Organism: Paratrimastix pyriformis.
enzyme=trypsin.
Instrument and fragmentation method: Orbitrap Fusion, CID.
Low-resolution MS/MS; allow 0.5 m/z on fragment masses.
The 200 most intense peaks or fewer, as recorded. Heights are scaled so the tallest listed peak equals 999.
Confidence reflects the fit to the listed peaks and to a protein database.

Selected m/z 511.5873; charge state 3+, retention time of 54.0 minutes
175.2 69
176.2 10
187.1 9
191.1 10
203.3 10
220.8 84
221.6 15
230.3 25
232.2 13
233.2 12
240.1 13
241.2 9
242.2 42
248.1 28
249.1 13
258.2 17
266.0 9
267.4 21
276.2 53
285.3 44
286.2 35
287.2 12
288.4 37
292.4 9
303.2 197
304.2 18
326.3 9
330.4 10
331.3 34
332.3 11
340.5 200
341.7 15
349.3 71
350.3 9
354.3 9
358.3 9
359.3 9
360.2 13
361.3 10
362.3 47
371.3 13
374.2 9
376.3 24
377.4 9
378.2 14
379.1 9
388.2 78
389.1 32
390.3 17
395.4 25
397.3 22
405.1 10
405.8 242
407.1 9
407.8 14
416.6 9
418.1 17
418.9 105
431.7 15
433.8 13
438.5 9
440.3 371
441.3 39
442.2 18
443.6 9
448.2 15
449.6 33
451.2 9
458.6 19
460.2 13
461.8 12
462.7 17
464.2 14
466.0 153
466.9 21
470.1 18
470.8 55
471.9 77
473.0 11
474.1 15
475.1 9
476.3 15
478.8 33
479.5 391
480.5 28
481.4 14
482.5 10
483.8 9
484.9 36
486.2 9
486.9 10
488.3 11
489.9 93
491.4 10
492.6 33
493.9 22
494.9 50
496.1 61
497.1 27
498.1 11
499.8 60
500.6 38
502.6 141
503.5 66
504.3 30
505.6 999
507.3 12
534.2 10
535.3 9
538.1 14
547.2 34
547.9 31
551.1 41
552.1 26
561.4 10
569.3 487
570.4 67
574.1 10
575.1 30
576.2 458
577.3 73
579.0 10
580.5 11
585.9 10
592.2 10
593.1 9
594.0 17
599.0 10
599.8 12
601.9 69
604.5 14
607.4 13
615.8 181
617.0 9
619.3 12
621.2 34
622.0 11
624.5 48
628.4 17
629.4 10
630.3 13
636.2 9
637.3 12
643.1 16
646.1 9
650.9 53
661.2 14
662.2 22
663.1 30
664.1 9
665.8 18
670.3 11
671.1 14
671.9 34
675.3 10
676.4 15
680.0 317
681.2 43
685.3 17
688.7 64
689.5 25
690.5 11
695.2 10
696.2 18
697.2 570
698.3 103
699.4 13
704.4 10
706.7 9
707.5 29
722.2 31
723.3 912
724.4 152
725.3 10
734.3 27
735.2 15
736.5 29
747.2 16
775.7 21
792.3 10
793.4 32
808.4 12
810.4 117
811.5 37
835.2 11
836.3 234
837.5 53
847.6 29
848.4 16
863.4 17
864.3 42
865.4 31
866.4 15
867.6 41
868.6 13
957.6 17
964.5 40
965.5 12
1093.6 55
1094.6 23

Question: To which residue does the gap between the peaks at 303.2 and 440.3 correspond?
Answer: The spacing of 137.1 matches histidine (H), whose residue mass is 137.1.

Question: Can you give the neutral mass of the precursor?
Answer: It is 1531.740 Da, since (m/z − 1.00728) × 3 gives that value.

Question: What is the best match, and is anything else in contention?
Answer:
1. [TMT6plex]-C[Carbamidomethyl]DAFLQEHQR [0.99]

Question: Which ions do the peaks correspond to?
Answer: 175.2 = y1 +R, 303.2 = y2 +Q, 440.3 = y3 +H, 220.8 = y3(2+), 569.3 = y4 +E, 697.2 = y5 +Q, 349.3 = y5(2+), 810.4 = y6 +L, 405.8 = y6(2+), 479.5 = y7(2+) +F, 576.2 = b3 +[TMT6plex]-C[Carbamidomethyl]DA, 723.3 = b4 +F, 836.3 = b5 +L, 418.9 = b5(2+), 964.5 = b6 +Q, 1093.6 = b7 +E, 615.8 = b8(2+) +H, 680.0 = b9(2+) +Q, 340.5 = y5-H2O(2+) or y5-NH3(2+), 505.6 = p-H2O(3+), 441.3 = y3 iso1, 570.4 = y4 iso1, 577.3 = b3 iso1, 698.3 = y5 iso1, 724.4 = b4 iso1, 811.5 = y6 iso1, 837.5 = b5 iso1, 965.5 = b6 iso1, 1094.6 = b7 iso1

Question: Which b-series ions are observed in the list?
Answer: b3, b4, b5, b6, b7, b8 and b9.

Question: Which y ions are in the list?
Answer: y1, y2, y3, y4, y5, y6 and y7.